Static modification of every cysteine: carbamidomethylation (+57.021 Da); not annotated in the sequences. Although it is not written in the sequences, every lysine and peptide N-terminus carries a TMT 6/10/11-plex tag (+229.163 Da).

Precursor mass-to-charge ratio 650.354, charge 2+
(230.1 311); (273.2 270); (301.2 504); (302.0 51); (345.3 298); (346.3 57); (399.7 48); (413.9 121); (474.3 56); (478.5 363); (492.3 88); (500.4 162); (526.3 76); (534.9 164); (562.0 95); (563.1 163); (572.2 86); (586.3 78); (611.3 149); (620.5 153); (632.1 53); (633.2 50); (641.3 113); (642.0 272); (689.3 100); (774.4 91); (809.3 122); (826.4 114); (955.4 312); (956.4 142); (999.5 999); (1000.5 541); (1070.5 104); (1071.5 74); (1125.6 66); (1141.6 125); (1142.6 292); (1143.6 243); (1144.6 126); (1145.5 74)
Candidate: APQYHEIGR (confidence 99%)
Matched intensity: 65%; Bond coverage: 7 of 8; Residues the ladder does not order: P2-Q3
Annotation: 999.5 y8 | 1000.5 y8 isotope | 301.2 b1 | 478.5 b6++ | 955.4 b6 | 345.3 y3 | 273.2 a1 | 534.9 b7++ | 500.4 y8++ | 611.3 y5 | 956.4 b6 isotope | 809.3 b5-NH3 | 413.9 b5++ | 826.4 b5 | 641.3 precursor-H2O++ | 689.3 b4 | 774.4 y6 | 526.3 b3 | 1125.6 b8 | 474.3 y4

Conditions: Sampled organism(s): Homo sapiens. Proteins were subjected to digestion with trypsin. Peptides were fragmented with CID and the spectra were recorded on Orbitrap Fusion. Low-resolution MS/MS; allow 0.5 m/z on fragment masses.